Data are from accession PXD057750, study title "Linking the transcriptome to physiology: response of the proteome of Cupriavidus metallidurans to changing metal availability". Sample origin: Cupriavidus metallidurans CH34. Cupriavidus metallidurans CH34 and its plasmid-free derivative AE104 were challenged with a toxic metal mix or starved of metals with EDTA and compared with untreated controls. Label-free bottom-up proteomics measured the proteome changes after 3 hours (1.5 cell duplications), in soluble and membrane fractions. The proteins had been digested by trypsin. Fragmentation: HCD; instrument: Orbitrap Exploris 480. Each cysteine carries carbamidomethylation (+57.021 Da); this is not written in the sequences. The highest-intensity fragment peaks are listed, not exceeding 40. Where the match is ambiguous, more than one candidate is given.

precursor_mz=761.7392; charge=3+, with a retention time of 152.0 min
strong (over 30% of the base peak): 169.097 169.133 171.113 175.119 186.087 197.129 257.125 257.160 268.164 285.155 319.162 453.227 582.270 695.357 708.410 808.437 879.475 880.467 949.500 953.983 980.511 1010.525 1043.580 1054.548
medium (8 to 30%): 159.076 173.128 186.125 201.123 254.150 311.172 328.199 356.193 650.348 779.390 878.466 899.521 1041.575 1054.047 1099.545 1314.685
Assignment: AGGVAPAVLNAANEVAVEAFLN(+0.98)GK
Confidence in the match: 85%
Theoretical neutral mass: 2282.1907 Da; Intensity explained: 32%; Cleavages seen: 9 of 23; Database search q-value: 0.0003; Protein: 1-deoxy-D-xylulose 5-phosphate reductoisomerase (dxr, Q1LNF2); Residues: 320-343; Order taken from the database: A1-G3, P6-A7, V8-V15, A19-L21, N22-K24
Annotated peaks: 319.162 y3 | 650.348 y6 | 779.390 y7 | 878.466 y8 | 949.500 y9 | 880.467 y17++ | 186.087 b3 | 285.155 b4 | 356.193 b5 | 186.125 y2-H2O | 257.160 a4 | 328.199 a5 | 257.125 internal NAA | 268.164 internal VAP